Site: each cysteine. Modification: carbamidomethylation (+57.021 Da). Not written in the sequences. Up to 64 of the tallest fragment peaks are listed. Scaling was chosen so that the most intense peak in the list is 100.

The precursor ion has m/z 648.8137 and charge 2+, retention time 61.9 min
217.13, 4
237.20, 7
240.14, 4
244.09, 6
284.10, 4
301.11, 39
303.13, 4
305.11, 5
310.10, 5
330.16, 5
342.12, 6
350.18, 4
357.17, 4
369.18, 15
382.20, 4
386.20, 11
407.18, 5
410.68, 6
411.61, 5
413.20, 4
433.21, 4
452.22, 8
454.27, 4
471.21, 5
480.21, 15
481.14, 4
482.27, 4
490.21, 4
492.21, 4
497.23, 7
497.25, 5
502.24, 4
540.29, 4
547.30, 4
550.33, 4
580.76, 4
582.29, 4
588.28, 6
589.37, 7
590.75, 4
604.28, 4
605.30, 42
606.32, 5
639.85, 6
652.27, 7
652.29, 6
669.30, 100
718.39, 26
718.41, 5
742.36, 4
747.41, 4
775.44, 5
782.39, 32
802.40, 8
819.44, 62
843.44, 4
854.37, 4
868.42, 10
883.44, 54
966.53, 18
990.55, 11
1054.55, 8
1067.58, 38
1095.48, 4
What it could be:
1. DQGITLPSYM(+15.99)R (prob. 0.99)
Modified residues: oxidation on M10; Calculated monoisotopic mass: 1295.6180 Da; Bonds covered: 5 of 10; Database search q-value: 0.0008; Taxon: Schizosaccharomyces pombe; Neutral mass: 1295.613 Da; Residues whose order the peaks leave open: D1-Q2, P7-R11
Annotation: 244.09 is b2, 301.11 is b3, 497.23 is b5-H2O, 605.30 is y5-CH4SO, 652.27 is y5-NH3, 669.30 is y5, 718.39 is y6-CH4SO, 782.39 is y6, 819.44 is y7-CH4SO, 883.44 is y7
Apparently also in the isolation window: TQTFTESLITR, 2+, precursor 648.84. Ions: 589.37 is y5, 718.41 is y6, 966.53 is y8, 1067.58 is y9

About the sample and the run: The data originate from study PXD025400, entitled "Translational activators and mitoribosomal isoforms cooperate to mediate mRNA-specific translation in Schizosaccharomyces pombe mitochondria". The biological material was derived from Schizosaccharomyces pombe 927. Experimental condition: material: mitochondria; extract: anti-cMyc immunoprecipitate. Peptides were produced with trypsin as the protease. Acquisition instrument: timsTOF Pro.